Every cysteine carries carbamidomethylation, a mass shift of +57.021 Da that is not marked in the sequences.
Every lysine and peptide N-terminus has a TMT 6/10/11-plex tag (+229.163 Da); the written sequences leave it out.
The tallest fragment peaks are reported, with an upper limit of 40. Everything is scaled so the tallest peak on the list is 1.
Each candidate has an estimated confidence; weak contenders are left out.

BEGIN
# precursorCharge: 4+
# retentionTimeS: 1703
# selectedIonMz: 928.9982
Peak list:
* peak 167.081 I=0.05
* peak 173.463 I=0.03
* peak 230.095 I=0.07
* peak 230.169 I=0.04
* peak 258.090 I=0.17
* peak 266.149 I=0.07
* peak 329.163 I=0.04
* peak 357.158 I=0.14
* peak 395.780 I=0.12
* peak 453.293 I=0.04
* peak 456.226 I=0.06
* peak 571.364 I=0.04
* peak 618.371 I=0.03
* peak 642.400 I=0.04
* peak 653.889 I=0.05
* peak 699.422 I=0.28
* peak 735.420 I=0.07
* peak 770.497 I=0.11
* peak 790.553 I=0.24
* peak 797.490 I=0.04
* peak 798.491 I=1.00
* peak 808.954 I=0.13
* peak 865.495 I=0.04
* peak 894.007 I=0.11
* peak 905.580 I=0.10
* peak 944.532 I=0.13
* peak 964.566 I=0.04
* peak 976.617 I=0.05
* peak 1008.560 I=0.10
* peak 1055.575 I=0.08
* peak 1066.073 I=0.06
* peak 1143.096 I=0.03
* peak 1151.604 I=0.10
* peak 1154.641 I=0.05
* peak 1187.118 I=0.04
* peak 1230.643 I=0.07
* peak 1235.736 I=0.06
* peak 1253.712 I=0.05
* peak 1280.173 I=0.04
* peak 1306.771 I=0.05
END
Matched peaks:
- 230.095: int. PC-28
- 230.169: whole tag
- 258.090: int. PC
- 357.158: int. VPC
- 395.780: y3(2+)
- 453.293: y4(2+)
- 456.226: int. VPCV
- 571.364: b3
- 618.371: y8(2+)
- 642.400: b4
- 653.889: y9(2+)
- 699.422: b5
- 735.420: y10(2+)
- 770.497: a6
- 790.553: y3
- 798.491: b6
- 808.954: y11(2+)
- 865.495: y12(2+)
- 894.007: y13(2+)
- 905.580: y4
- 944.532: y14(2+)
- 976.617: y5
- 1008.560: y16(2+)
- 1055.575: b8
- 1066.073: y17(2+)
- 1143.096: y19-17(2+)
- 1151.604: y19(2+)
- 1154.641: b9
- 1187.118: y20(2+)
- 1230.643: y21(2+)
- 1235.736: y8
- 1253.712: b10
- 1280.173: y22(2+)
- 1306.771: y9
Best candidate: IVEAGVPCVVSAGNDGATGIFYASTAAN(+0.98)GKK, 0.99
Chemical formula: C155[13C]12H269N38[15N]3O51S | Bonds covered: 21 of 30 | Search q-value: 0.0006 | Protein's organism: Chaetomium thermophilum | Order not shown by the fragments: I1-E3, P7-C8, G13-N14, G16-A17, S24-A26, G29-K31

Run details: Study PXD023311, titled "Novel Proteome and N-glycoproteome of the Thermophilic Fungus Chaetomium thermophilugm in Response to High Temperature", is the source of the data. Sample species: Thermochaetoides thermophila. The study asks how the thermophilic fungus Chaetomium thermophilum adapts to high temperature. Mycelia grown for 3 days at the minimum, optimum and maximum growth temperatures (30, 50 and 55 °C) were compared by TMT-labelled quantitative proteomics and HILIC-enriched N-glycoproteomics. Conditions of this sample: strain: CGMCC 3.17990; material: mycelium; medium: CCM medium; time: 3 days growth; temperature: 30, 50 and 55 °C mixed in one TMT set; fraction: 10. Enzymatic digestion was performed using trypsin. For these measurements the instrument was Q Exactive Plus and fragmentation was done by HCD.